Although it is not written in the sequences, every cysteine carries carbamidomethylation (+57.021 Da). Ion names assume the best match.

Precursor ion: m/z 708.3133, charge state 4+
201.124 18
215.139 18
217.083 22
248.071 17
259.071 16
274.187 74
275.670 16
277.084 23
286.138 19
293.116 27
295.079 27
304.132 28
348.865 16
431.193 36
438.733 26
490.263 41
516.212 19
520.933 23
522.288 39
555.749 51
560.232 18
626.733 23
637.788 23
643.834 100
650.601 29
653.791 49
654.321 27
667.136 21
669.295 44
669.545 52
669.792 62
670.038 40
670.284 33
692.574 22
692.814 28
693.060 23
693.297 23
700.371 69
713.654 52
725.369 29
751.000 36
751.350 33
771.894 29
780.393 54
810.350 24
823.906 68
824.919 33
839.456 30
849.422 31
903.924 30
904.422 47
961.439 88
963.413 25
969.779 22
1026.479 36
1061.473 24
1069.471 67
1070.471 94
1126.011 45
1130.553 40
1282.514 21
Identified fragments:
274.187,y2
304.132,b3
490.263,y4
516.212,b5-CH4SO
522.288,y8²⁺
643.834,y10²⁺
693.297,b6
700.371,y11²⁺
751.000,y18³⁺
780.393,y12²⁺
823.906,y13²⁺
903.924,y14²⁺
904.422,y14²⁺+i
961.439,y15²⁺
1069.471,y17²⁺
1126.011,y18²⁺
Proposed peptide: GVM(+15.99)M(+15.99)ELSEDCSCIQDRFHLSEVR - 0.99
Theoretical neutral mass: 2829.2190 Da | Explained intensity: 38% | Neutral mass: 2829.224 Da

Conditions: Taxonomy: Mus musculus. Sample details: material: retina; genotype: Pde6b rd10 homozygous; health: retinitis pigmentosa model; time: postnatal day 38; setting: dark rearing to postnatal day 28, then cyclic light rearing for 9 days; sex: female. The digest was prepared with trypsin. The fragmentation method was HCD, and the measurements were made on Q Exactive.